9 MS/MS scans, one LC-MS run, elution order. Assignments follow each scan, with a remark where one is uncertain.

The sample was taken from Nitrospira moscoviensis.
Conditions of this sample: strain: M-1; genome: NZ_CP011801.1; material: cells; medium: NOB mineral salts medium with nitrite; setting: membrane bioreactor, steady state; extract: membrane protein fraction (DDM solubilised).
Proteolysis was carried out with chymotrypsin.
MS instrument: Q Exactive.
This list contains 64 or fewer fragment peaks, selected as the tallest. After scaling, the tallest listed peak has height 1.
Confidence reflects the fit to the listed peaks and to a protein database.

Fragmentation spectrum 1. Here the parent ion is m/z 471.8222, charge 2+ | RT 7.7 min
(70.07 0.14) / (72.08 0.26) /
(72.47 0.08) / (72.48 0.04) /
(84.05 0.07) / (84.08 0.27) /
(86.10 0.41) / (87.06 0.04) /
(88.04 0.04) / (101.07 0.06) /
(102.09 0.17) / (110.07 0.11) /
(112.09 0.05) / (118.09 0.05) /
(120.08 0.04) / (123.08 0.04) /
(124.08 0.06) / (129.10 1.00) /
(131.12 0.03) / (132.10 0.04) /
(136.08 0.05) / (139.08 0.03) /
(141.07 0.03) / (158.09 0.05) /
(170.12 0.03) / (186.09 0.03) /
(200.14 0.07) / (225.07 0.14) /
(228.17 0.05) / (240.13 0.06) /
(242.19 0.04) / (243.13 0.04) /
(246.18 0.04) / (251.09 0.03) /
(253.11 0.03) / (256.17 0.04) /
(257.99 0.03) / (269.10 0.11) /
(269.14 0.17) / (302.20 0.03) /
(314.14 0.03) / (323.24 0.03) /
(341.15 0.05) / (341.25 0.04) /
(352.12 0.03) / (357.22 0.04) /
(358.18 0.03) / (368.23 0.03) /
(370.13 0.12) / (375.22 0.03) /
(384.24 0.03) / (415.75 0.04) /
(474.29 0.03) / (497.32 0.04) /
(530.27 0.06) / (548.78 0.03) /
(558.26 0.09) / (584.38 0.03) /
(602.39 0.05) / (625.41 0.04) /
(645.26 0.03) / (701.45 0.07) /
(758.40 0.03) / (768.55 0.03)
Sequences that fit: {"LKVKVEKV": 0.95}
Mods: none; Calculated mass: 941.6274 Da; Share of listed intensity explained: 30%; From protein: Large ribosomal subunit protein uL23 (rplW, A0A0K2G9I7); Precursor neutral mass: 941.630 Da
Matched peaks: 118.09: y(1), 246.18: y(2), 375.22: y(3), 474.29: y(4), 602.39: y(5), 701.45: y(6), 242.19: b(2), 341.25: b(3), 228.17: y(2)-H2O, 357.22: y(3)-H2O, 584.38: y(5)-H2O, 323.24: b(3)-H2O, 72.08: immonium V, 84.05: immonium E-H2O, 84.08: immonium K-NH3, 86.10: immonium L/I

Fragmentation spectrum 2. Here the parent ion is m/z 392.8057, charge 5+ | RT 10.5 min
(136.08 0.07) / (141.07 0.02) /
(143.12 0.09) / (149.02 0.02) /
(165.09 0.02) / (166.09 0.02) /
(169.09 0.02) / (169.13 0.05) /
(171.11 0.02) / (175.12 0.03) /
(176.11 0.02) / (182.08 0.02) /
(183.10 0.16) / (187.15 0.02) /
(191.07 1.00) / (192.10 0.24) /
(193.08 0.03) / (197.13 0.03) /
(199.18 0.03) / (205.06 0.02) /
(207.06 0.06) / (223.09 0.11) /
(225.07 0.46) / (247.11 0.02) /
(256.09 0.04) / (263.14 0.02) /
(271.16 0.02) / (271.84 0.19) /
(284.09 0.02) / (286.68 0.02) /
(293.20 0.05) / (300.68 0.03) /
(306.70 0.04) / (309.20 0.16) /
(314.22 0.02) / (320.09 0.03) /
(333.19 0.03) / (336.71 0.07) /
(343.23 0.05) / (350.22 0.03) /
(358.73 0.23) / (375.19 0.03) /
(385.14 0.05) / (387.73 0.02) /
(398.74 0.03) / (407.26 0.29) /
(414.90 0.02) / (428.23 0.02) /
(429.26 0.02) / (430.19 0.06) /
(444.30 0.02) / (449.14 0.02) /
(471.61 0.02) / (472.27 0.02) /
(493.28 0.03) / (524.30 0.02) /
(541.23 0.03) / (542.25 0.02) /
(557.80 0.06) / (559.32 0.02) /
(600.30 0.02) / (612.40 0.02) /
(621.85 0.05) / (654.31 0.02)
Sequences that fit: {"M[+15.9949]GDEVGIKEGDPVKRTGR": 0.99}
Mods: oxidation on M1; Calculated mass: 1958.9844 Da; Share of listed intensity explained: 33%; From protein: ATP synthase subunit alpha (atpA, A0A0K2G725); Precursor neutral mass: 1958.992 Da
Matched peaks: 175.12: y(1), 333.19: y(3), 309.20: y(5) 2+, 358.73: y(6) 2+, 407.26: y(7) 2+, 271.84: y(7) 3+, 493.28: y(9) 2+, 557.80: y(10) 2+, 621.85: y(11) 2+, 414.90: y(11) 3+, 471.61: y(13) 3+, 205.06: b(2), 320.09: b(3), 449.14: b(4), 472.27: y(4)-NH3, 300.68: y(5)-NH3 2+, 350.22: y(6)-NH3 2+, 398.74: y(7)-NH3 2+, 141.07: b(2)-CH4SO, 256.09: b(3)-CH4SO, 385.14: b(4)-CH4SO, 654.31: b(7)-CH4SO, 430.19: int(KEGD)

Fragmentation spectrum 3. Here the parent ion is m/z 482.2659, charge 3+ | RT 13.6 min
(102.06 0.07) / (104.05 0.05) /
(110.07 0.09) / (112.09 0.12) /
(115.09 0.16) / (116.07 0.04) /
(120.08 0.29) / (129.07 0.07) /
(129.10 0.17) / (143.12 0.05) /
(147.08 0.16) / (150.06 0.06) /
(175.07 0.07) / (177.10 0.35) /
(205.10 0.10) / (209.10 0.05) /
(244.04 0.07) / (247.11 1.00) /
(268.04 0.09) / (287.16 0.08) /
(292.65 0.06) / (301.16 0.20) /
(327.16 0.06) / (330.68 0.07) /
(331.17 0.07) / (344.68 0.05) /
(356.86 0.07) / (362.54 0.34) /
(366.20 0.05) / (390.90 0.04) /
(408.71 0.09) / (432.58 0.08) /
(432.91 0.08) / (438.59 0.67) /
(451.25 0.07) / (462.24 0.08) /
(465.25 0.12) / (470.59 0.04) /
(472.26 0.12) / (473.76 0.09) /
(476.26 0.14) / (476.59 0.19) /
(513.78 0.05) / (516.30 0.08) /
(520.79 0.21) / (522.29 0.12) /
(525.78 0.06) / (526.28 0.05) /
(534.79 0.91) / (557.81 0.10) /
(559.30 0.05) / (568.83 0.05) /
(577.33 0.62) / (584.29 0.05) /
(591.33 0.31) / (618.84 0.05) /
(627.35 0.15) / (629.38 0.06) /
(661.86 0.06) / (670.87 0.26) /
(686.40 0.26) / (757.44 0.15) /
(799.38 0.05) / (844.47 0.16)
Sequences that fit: {"SSRNRSAGIRIPM": 0.99}
Mods: none; Calculated mass: 1443.7729 Da; Share of listed intensity explained: 51%; From protein: Glutamine synthetase (glnA, A0A0K2G9R8); Precursor neutral mass: 1443.776 Da
Matched peaks: 150.06: y(1), 247.11: y(2), 516.30: y(4), 629.38: y(5), 686.40: y(6), 757.44: y(7), 844.47: y(8), 557.81: y(10) 2+, 175.07: b(2), 331.17: b(3), 301.16: b(5) 2+, 344.68: b(6) 2+, 408.71: b(8) 2+, 465.25: b(9) 2+, 627.35: y(11)-NH3 2+, 670.87: y(12)-NH3 2+, 584.29: b(5)-NH3, 292.65: b(5)-NH3 2+, 799.38: b(8)-NH3, 534.79: b(10)-NH3 2+, 591.33: b(11)-NH3 2+, 147.08: a(2), 476.26: p-H2O 3+, 476.59: p-NH3 3+, 129.07: int(AG), 104.05: immonium M, 112.09: immonium R-NH3

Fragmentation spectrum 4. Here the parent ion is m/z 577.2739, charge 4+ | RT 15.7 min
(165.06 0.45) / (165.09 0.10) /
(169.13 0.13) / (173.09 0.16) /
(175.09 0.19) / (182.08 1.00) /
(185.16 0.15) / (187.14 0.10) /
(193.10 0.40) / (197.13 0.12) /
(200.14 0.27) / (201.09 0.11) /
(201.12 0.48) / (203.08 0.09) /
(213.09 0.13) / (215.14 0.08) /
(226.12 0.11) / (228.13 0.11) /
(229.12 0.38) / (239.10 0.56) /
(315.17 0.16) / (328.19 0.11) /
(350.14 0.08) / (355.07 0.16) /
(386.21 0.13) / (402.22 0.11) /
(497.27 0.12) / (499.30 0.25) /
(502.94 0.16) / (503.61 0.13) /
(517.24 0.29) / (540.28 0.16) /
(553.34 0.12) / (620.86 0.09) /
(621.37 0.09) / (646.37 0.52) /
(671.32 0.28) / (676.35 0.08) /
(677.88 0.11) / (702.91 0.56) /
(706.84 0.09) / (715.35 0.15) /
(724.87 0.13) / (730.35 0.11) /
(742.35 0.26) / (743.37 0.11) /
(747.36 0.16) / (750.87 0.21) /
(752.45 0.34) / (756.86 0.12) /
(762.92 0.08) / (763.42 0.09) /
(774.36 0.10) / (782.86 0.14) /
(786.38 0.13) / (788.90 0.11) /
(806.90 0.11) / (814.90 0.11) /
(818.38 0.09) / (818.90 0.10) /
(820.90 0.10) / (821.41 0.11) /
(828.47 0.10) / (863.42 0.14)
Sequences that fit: {"MAKADPGAAGRQM[+15.9949]EEIRAEQM": 0.75, "MAKADPGAAGRQMEEIRAEQM[+15.9949]": 0.15}
The peaks do not settle the modification site.
From protein: Peptidoglycan-associated protein (pal, A0A0K2GHI3); Precursor neutral mass: 2305.066 Da
Matched peaks, assuming the first: 782.86: y(13) 2+, 818.38: y(14) 2+, 203.08: b(2), 402.22: b(4), 517.24: b(5), 671.32: b(7), 742.35: b(8), 730.35: y(6)-NH3, 750.87: y(13)-CH4SO 2+, 786.38: y(14)-CH4SO 2+, 193.10: b(4)-NH3 2+, 175.09: a(2)

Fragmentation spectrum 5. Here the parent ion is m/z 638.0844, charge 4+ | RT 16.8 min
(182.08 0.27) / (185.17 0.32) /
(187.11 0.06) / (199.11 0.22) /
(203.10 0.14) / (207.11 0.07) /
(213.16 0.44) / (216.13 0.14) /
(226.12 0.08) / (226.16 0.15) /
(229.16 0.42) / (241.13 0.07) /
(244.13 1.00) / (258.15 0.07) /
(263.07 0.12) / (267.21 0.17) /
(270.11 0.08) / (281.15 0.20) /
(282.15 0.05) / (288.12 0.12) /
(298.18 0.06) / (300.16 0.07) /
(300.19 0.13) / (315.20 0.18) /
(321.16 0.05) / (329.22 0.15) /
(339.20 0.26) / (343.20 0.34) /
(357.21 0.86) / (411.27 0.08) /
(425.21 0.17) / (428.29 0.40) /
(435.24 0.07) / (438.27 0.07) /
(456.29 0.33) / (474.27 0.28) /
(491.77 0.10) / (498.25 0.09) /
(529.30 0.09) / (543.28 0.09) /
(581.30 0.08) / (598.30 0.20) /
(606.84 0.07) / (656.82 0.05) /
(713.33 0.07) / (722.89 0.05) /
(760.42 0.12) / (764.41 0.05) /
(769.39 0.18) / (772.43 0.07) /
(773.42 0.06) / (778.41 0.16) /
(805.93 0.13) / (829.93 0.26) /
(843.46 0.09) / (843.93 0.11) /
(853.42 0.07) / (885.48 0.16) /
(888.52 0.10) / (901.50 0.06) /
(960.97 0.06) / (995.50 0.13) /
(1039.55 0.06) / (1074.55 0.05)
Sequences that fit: {"KTEGIVSGAPAPKTTDGPKDYPRY isolated at M+1": 0.99}
Mods: none; Calculated mass: 2547.2969 Da; Share of listed intensity explained: 15%; From protein: Cytochrome ubiquinol oxidase subunit I (NITMOv2_3643, A0A0K2GGF2); Precursor neutral mass: 2548.308 Da (M+1 peak)
Matched peaks: 182.08: y(1), 435.24: y(3), 598.30: y(4), 713.33: y(5), 995.50: y(8), 498.25: y(8) 2+, 656.82: y(11) 2+, 769.39: y(13) 2+, 960.97: y(18) 2+, 529.30: b(5), 772.43: b(8), 843.46: b(9), 805.93: b(17) 2+, 321.16: y(2)-NH3

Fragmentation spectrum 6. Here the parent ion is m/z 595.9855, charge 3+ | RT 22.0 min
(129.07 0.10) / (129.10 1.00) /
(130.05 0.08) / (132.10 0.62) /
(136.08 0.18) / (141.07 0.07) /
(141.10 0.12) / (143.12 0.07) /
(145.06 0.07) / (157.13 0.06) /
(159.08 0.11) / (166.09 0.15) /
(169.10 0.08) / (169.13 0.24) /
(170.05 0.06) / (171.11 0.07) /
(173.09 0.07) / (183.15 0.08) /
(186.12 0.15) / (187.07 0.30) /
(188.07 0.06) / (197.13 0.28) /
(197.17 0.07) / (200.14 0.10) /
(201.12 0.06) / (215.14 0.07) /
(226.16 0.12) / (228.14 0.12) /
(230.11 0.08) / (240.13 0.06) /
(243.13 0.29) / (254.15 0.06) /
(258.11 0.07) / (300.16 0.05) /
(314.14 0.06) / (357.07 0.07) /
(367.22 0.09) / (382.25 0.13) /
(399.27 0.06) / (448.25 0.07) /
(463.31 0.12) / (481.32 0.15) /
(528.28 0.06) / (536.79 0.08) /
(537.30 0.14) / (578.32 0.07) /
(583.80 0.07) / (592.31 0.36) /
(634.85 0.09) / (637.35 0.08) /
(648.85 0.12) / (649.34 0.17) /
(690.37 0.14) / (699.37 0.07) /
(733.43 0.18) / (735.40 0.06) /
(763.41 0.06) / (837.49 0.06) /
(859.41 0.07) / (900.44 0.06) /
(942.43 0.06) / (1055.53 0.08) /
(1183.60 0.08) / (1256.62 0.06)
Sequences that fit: {"KLEEEARQAQITAGEL": 0.90}
Mods: none; Calculated mass: 1784.9268 Da; Share of listed intensity explained: 24%; From protein: OmpA-like domain-containing protein (NITMOv2_2507, A0A0K2GD97); Precursor neutral mass: 1784.935 Da
Matched peaks: 132.10: y(1), 528.28: b(9) 2+, 592.31: b(10) 2+, 648.85: b(11) 2+, 699.37: b(12) 2+, 763.41: b(14) 2+, 243.13: y(2)-H2O, 300.16: y(3)-H2O, 583.80: b(10)-NH3 2+, 690.37: b(12)-H2O 2+, 230.11: int(TAG), 258.11: int(AGE)

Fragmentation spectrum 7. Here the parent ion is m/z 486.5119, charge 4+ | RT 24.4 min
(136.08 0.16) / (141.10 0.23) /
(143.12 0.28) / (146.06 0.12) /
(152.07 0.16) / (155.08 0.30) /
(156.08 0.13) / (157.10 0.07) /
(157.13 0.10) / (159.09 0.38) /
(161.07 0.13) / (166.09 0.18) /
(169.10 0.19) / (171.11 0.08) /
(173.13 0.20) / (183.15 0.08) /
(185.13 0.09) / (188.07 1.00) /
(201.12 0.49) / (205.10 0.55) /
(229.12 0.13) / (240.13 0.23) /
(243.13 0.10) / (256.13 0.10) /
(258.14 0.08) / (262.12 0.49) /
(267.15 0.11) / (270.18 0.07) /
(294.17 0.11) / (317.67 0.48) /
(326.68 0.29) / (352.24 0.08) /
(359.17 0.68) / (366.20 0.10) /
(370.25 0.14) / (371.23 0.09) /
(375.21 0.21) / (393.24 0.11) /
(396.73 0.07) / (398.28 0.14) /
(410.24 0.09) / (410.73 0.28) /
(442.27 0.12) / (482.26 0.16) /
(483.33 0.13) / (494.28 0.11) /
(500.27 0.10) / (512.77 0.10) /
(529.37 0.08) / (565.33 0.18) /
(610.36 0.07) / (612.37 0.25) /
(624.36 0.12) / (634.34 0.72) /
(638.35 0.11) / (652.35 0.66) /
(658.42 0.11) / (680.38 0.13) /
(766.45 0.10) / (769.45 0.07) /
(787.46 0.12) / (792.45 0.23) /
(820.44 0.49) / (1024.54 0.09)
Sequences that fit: {"RHVTASPAFGMEEKIGVL isolated at M+1": 0.99}
Mods: none; Calculated mass: 1941.0142 Da; Share of listed intensity explained: 37%; From protein: ATP synthase subunit delta (atpH, A0A0K2G789); Precursor neutral mass: 1942.018 Da (M+1 peak)
Matched peaks: 529.37: y(5), 658.42: y(6), 787.46: y(7), 294.17: b(2), 393.24: b(3), 494.28: b(4), 565.33: b(5), 652.35: b(6), 326.68: b(6) 2+, 375.21: b(7) 2+, 820.44: b(8), 410.73: b(8) 2+, 1024.54: b(10), 512.77: b(10) 2+, 270.18: y(3)-H2O, 769.45: y(7)-H2O, 634.34: b(6)-H2O, 317.67: b(6)-H2O 2+, 366.20: b(7)-H2O 2+, 792.45: a(8), 256.13: int(ASP), 398.28: int(KIGV), 500.27: int(EEKI)

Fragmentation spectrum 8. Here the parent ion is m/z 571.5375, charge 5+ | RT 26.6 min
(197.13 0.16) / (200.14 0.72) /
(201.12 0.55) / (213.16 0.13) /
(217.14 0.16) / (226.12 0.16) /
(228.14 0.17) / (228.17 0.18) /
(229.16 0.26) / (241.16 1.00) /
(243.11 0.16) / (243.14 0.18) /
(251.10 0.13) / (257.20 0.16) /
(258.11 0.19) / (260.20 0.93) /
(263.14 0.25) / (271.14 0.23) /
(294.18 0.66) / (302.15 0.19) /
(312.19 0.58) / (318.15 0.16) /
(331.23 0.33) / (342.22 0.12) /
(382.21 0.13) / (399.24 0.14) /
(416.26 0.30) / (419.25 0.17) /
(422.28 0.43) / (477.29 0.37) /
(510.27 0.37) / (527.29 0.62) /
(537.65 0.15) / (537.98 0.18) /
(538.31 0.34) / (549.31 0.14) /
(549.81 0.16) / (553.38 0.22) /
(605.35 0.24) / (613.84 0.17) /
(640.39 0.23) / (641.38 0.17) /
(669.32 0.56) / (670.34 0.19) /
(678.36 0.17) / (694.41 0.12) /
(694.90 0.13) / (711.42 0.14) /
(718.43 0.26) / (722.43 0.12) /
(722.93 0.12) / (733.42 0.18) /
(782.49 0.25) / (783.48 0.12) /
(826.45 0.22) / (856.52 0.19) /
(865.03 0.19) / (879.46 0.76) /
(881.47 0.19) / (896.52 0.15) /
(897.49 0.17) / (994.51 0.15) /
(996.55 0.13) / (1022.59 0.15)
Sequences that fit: {"KGVNQLADAVKATLGPKGRNAILDKKF isolated at M+1": 0.90}
Mods: none; Calculated mass: 2851.6396 Da; Share of listed intensity explained: 32%; From protein: Chaperonin GroEL (groEL, A0A0K2G9S5); Precursor neutral mass: 2852.651 Da (M+1 peak)
Matched peaks: 294.18: y(2), 422.28: y(3), 722.43: y(13) 2+, 865.03: y(16) 2+, 399.24: b(4), 527.29: b(5), 640.39: b(6), 711.42: b(7), 826.45: b(8), 897.49: b(9), 996.55: b(10), 896.52: b(26) 3+, 856.52: y(16)-NH3 2+, 382.21: b(4)-NH3, 510.27: b(5)-NH3, 694.41: b(7)-NH3, 879.46: b(9)-H2O, 257.20: a(3), 258.11: int(ADA), 271.14: int(GVN), 722.93: y(13) 2+ isotope

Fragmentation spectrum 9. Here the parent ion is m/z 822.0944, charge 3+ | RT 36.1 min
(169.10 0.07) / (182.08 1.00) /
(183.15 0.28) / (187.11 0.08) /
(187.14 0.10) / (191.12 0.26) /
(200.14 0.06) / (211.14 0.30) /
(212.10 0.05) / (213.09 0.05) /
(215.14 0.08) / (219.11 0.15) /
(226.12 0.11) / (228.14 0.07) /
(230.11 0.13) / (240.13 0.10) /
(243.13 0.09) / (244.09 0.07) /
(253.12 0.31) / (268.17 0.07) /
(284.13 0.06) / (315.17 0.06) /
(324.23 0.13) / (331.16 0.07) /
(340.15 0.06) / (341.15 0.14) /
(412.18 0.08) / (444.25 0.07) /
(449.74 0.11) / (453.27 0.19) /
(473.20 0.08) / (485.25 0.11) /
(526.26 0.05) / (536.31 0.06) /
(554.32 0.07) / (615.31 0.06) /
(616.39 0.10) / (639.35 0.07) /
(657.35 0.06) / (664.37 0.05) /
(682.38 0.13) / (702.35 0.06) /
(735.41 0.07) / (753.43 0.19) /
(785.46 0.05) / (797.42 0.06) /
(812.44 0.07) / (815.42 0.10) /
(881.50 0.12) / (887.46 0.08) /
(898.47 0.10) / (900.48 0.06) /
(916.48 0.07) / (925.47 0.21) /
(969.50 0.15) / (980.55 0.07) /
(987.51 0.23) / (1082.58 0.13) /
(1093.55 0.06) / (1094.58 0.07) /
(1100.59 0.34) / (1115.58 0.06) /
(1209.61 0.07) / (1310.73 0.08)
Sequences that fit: {"SDKLGGGSLTALPIIETQAGDVSAY isolated at M+1": 0.99}
Mods: none; Calculated mass: 2462.2540 Da; Share of listed intensity explained: 65%; From protein: ATP synthase subunit alpha (atpA, A0A0K2G725); Precursor neutral mass: 2463.261 Da (M+1 peak)
Matched peaks: 182.08: y(1), 253.12: y(2), 340.15: y(3), 331.16: b(3), 444.25: b(4), 615.31: b(7), 702.35: b(8), 815.42: b(9), 916.48: b(10), 987.51: b(11), 1100.59: b(12), 1310.73: b(14), 797.42: b(9)-H2O, 898.47: b(10)-H2O, 449.74: b(10)-H2O 2+, 969.50: b(11)-H2O, 485.25: b(11)-H2O 2+, 1082.58: b(12)-H2O, 169.10: int(VS-H2O), 183.15: int(LP-CO), 187.11: int(VS), 187.14: int(LT-CO), 211.14: int(LP), 212.10: int(TQ-H2O), 215.14: int(LT), 228.14: int(LGG), 230.11: int(TQ), 243.13: int(IE), 244.09: int(AGD), 315.17: int(GGSL), 324.23: int(LPI), 453.27: int(PIIE), 554.32: int(PIIET), 682.38: int(PIIETQ)